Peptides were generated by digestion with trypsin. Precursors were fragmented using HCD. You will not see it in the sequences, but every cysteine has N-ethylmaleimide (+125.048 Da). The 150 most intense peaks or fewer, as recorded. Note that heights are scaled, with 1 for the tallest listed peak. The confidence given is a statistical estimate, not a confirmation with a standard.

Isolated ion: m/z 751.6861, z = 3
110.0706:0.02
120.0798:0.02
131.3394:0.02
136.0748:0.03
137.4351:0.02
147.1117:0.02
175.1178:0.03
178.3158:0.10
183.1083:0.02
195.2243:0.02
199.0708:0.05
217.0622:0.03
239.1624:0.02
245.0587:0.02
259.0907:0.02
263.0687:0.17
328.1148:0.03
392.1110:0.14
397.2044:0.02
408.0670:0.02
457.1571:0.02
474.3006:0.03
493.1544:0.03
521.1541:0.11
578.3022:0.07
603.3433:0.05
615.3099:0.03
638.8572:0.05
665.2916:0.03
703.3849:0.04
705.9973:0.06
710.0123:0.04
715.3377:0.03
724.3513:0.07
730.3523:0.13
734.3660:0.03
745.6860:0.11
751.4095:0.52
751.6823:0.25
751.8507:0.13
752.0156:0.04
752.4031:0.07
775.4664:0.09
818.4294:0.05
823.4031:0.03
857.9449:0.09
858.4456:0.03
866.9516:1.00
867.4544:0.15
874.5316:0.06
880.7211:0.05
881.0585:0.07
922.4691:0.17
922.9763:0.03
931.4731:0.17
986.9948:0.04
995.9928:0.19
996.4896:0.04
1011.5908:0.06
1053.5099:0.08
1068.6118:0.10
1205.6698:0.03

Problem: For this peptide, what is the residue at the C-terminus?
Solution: Arginine, R.

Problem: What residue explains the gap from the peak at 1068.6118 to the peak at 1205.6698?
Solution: The spacing of 137.0580 matches histidine (H), whose residue mass is 137.0589.

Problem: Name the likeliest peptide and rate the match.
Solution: {"M(ox)DEEPTEEAHGHVTSISVLR": "99%"}

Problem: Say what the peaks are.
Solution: y1 +R 175.1178, y4 +SVL 474.3006, y7 +TSI 775.4664, y8 +V 874.5316, y9 +H 1011.5908, y10 +G 1068.6118, y11 +H 1205.6698, y11²⁺ 603.3433, y12²⁺ +A 638.8572, y13²⁺ +E 703.3849, y15²⁺ +TE 818.4294, y16²⁺ +P 866.9516, y17²⁺ +E 931.4731, y18²⁺ +E 995.9928, y19²⁺ +D 1053.5099, b2 +M(ox)D 263.0687, b3 +E 392.1110, b4 +E 521.1541, y16-H2O²⁺ 857.9449, y17-H2O²⁺ 922.4691, y18-H2O²⁺ 986.9948, b2-CH4SO 199.0708, b2-H2O 245.0587, b3-CH4SO 328.1148, b4-CH4SO 457.1571, precursor-CH4SO³⁺ 730.3523, precursor-H2O³⁺ 745.6860, precursor³⁺ 751.6823, int(EE) 259.0907, int(PTEEAH) 665.2916, Imm-H 110.0706, precursor³⁺+i 752.0156, y16-H2O²⁺+i 858.4456, y16²⁺+i 867.4544, y17-H2O²⁺+i 922.9763, y18²⁺+i 996.4896

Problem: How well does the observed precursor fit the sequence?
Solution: With a calculated m/z of 751.6866, the error comes to -0.6 ppm.